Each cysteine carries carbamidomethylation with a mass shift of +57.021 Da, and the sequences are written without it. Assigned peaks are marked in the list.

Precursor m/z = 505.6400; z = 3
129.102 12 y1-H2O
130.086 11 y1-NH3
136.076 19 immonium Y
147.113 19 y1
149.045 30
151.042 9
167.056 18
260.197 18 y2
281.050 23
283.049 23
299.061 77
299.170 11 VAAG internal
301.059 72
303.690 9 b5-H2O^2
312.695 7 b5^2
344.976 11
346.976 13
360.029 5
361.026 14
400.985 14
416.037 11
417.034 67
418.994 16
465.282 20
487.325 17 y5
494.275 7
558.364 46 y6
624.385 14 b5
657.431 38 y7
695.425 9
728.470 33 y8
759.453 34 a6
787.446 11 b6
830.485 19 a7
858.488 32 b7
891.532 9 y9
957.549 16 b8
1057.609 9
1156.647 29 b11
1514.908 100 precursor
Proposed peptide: RLKPEYAVAAGVLK - 99%
Formula: C70H119N19O18; Calculated monoisotopic mass: 1513.8980 Da; Precursor error: +0.1 ppm; Matched intensity: 53%; Bond coverage: 8 of 13; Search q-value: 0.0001

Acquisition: The study's record names Spodoptera frugiperda and Trichoplusia ni. Conditions of this sample: strain: High Five; material: cells; extract: tryptic peptides, high pH reversed-phase prefractionated; method: MaxQuant Andromeda peak list, HCD FTMS. The protease here was trypsin. Charge deconvolution was applied to those fragments whose charge was readable.